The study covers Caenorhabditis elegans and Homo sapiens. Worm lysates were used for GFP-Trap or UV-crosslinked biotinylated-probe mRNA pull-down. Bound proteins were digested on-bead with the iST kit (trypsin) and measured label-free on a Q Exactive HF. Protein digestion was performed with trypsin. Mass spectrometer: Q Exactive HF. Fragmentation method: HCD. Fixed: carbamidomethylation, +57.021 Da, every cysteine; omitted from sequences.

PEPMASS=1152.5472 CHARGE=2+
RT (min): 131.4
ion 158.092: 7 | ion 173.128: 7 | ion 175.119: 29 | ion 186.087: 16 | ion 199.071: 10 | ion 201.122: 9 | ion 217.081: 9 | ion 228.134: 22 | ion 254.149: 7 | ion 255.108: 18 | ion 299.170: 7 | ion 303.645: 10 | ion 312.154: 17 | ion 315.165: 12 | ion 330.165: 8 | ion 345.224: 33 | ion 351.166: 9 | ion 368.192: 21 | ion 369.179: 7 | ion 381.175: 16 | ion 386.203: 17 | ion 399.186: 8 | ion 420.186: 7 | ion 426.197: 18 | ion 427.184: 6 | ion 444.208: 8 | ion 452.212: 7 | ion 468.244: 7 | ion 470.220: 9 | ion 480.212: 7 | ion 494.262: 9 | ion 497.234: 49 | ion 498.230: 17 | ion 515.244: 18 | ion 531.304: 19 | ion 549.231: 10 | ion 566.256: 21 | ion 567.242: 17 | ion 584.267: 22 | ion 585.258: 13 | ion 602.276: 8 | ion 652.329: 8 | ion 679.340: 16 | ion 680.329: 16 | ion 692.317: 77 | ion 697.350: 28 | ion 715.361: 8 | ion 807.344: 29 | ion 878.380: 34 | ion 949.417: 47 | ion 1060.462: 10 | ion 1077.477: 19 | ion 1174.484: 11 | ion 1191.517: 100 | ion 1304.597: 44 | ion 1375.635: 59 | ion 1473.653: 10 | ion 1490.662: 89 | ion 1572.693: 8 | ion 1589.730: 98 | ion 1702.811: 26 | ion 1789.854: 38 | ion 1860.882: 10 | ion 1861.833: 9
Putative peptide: not identified
Observed mass: 2303.080 Da